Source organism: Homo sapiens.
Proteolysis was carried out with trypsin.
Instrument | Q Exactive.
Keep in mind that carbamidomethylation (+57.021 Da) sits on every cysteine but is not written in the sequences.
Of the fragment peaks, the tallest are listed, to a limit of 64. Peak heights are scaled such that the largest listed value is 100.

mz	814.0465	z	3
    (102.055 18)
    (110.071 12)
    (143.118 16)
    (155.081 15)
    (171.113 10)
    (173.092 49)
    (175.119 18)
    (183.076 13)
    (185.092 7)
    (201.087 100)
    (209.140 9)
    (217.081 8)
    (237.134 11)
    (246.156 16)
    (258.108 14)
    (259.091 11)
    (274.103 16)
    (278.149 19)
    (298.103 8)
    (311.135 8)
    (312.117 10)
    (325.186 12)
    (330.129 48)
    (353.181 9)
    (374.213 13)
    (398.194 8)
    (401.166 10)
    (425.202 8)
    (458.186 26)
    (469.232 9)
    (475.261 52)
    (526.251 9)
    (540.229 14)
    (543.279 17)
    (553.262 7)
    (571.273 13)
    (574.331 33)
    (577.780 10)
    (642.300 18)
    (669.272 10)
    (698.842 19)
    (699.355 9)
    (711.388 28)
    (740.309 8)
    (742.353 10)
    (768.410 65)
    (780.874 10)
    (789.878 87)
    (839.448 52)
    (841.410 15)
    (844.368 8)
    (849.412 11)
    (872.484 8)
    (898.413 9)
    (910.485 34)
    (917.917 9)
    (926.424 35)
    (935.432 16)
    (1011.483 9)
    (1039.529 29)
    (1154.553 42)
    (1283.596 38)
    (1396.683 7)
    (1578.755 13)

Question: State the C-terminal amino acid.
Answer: Arginine (R).

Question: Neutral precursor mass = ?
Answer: (m/z − 1.00728) × 3 = 2439.118 Da.

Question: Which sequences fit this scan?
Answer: AEEAGIGDTP[+15.9949]SLEDEAAGHVTQAR, probability 0.90

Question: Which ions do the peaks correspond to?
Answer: 201.087 b2, 789.878 y15-H2O^2, 768.410 y7, 475.261 y4, 839.448 y8, 173.092 a2, 330.129 b3, 1154.553 y11, 1283.596 y12, 926.424 y18-H2O^2, 910.485 y9, 574.331 y5, 1039.529 y10, 711.388 y6, 458.186 b5, 698.842 y13^2, 175.119 y1, 102.055 E immonium, 642.300 y12^2, 543.279 a6, 274.103 internal-GDT, 935.432 y18^2, 143.118 internal-GI-CO, 246.156 y2, 258.108 internal-EAG, 183.076 b2-H2O, 571.273 b6, 374.213 y3, 1578.755 y15-H2O, 110.071 H immonium, 259.091 internal-EE, 237.134 internal-HV, 849.412 y16^2, 312.117 b3-H2O, 401.166 b4, 577.780 y11^2, 171.113 internal-GI, 742.353 y14^2, 209.140 internal-HV-CO, 898.413 y17-NH3^2, 1011.483 y20-H2O^2, 217.081 internal-DT, 844.368 b9, 553.262 b6-H2O, 1396.683 y13

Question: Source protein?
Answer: Isoform Fetal-tau of Microtubule-associated protein tau (MAPT, P10636-2), residues 45 to 68 (not unique: other genes encoding it, 2).

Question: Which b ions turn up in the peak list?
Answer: b2, b3, b4, b5, b6 and b9.

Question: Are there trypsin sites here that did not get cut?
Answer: No, none.

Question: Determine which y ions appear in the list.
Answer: y1, y2, y3, y4, y5, y6, y7, y8, y9, y10, y11, y12, y13, y14, y16 and y18.